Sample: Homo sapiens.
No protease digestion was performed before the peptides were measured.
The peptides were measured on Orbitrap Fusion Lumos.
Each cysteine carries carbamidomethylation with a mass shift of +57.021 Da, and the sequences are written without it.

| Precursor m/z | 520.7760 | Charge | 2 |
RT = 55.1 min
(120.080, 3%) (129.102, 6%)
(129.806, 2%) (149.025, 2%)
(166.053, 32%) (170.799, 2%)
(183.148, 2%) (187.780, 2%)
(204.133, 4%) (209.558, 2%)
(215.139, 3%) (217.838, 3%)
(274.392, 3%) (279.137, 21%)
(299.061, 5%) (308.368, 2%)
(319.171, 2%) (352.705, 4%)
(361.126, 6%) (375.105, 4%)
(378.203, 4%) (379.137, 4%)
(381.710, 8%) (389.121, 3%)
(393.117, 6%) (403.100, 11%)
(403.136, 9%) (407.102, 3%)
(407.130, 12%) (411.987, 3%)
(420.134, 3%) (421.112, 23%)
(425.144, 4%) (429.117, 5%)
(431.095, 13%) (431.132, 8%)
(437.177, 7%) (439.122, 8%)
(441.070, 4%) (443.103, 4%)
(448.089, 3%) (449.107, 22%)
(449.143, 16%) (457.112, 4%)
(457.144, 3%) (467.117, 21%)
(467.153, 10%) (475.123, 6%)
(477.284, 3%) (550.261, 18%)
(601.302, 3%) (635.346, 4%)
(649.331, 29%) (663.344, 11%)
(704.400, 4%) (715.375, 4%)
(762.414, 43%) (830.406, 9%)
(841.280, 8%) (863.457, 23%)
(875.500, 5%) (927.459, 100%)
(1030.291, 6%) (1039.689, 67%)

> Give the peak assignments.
{"y1": 166.053, "y2": 279.137, "y3": 378.203, "y6": 715.375, "y7": 830.406, "y8": 927.459, "b5": 550.261, "b6": 663.344, "b7": 762.414, "b7^2": 381.710, "b8": 875.500, "y2-CH4SO": 215.139, "y8-CH4SO": 863.457, "a2": 183.148, "a6": 635.346, "internal-PDSH": 437.177, "internal-PDSHIV": 649.331}

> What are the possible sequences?
IPDSHIVLM(+15.99)
Conf.: 0.99

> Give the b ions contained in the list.
b5, b6, b7 and b8.